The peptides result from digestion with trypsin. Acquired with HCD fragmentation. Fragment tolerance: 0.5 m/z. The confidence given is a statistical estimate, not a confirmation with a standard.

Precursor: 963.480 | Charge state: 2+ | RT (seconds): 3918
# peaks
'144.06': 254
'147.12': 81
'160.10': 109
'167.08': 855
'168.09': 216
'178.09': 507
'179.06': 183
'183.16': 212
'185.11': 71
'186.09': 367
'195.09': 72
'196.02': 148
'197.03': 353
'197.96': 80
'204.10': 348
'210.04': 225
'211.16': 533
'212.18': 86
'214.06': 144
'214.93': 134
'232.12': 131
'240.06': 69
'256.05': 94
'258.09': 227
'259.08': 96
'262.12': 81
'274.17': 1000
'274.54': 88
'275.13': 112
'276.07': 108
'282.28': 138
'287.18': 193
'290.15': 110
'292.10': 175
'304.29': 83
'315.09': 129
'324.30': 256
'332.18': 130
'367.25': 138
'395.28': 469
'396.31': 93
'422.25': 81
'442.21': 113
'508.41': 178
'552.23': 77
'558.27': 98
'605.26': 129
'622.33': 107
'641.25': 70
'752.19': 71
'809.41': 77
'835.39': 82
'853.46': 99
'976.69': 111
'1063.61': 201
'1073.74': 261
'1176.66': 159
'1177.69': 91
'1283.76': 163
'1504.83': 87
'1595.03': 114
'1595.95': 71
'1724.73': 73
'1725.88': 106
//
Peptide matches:
  [Carbamidomethyl]-HHGSEFTPLLQAEFQK - 35%
  H[Carbamidomethyl]HGSEFTPLLQAEFQK - 35%
  HH[Carbamidomethyl]GSEFTPLLQAEFQK - 15%
Measured neutral mass: 1924.945 Da
Peak labels under the best match: 147.12 [y1], 422.25 [y3], 622.33 [y5], 976.69 [y8], 1073.74 [y9], 1595.03 [y14], 195.09 [b1], 332.18 [b2], 605.26 [b5], 752.19 [b6], 853.46 [b7], 1063.61 [b9], 1176.66 [b10], 1504.83 [b13], 835.39 [b7-H2O], 167.08 [a1], 304.29 [a2], 1177.69 [b10 M+1], 1595.95 [y14 M+1]